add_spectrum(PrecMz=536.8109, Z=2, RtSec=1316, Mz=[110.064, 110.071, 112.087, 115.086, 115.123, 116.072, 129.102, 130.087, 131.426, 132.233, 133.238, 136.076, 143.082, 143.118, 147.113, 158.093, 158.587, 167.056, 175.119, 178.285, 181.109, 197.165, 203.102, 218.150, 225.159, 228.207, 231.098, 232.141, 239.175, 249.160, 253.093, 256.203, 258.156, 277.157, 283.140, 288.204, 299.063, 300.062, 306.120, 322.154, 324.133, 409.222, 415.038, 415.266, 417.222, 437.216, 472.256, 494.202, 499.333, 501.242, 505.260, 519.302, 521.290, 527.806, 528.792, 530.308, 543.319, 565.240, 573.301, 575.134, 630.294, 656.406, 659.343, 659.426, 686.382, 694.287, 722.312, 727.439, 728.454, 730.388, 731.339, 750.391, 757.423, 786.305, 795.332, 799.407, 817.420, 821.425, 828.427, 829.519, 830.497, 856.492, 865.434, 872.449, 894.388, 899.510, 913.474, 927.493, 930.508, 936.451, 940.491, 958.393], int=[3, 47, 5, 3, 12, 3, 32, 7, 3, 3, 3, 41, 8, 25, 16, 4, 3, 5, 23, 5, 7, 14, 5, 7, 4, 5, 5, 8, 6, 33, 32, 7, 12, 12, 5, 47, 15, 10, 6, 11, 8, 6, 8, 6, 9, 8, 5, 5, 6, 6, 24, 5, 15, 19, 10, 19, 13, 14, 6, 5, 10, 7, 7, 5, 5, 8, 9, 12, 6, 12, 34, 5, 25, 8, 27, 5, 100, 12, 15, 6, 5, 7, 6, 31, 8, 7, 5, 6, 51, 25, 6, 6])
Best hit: K[Methyl]LSAELANGR
Reliability: strong, 90%
Alternative assignments: nothing close
Calculated monoisotopic mass: 1071.6037 Da
Matched intensity: 28%
Order not fixed by the main ion series: none
Explained peaks: 112.087 -> imm(R-NH3), 115.123 -> a1, 158.093 -> y1-NH3, 175.119 -> y1, 228.207 -> a2, 232.141 -> y2, 239.175 -> b2-NH3, 256.203 -> b2, 417.222 -> y4, 527.806 -> p-H2O²⁺, 530.308 -> y5, 543.319 -> b5, 656.406 -> b6, 659.343 -> y6, 727.439 -> b7, 730.388 -> y7, 799.407 -> y8-H2O, 817.420 -> y8, 913.474 -> y9-NH3, 930.508 -> y9

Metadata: Recorded for this sample: organism: Pseudodiploria strigosa; material: coral nubbin (tissue with skeleton). The digestion used trypsin. The instrument was Orbitrap Fusion Lumos.